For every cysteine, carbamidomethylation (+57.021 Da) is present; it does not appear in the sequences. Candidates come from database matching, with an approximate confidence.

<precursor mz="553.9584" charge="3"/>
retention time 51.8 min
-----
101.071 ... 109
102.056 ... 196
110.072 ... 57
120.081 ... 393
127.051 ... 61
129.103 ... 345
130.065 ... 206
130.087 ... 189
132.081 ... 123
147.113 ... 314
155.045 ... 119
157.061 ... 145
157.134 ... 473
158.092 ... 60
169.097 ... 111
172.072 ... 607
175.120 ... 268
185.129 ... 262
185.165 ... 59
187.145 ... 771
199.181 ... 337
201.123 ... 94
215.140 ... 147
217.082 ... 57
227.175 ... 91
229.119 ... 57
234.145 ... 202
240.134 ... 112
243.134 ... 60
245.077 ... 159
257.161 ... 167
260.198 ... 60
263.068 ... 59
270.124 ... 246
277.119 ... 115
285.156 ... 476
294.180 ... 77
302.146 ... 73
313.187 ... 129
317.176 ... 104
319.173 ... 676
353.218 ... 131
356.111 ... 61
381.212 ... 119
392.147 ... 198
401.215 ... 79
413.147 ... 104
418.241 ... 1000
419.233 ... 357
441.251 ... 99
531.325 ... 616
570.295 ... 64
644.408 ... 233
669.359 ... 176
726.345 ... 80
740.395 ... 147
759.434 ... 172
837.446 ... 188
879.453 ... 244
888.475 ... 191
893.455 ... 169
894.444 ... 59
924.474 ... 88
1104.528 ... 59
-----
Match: GNIIASSEEDLIVGSR
Certainty: confident, 99%
Modifications: none
Monoisotopic mass: 1658.8475 Da
Precursor mass error: +3.5 ppm
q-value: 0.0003
Residues whose order the peaks leave open: G1-N2, I4-E8, G14-S15
Fragment ions: {"418.241": "y4", "319.173": "y3", "531.325": "y5", "172.072": "b2", "285.156": "b3", "175.120": "y1", "644.408": "y6", "102.056": "immonium E", "888.475": "y8", "759.434": "y7", "257.161": "a3", "381.212": "b4-17", "155.045": "b2-17", "401.215": "y4-17", "302.146": "y3-17", "158.092": "y1-17"}
Probable co-eluting peptide: ALSPAVEFFK, charge 2, m/z 554.81; its peaks: y1 147.113, b2 185.129, y2 294.180, y3 441.251, y4 570.295, y5 669.359, y6 740.395, y7 837.446

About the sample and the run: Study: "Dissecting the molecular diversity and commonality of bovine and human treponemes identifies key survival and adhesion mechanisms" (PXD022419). Sample conditions: organism: Treponema pedis; material: cell pellet. The protease used was trypsin. Source instrument: Q Exactive.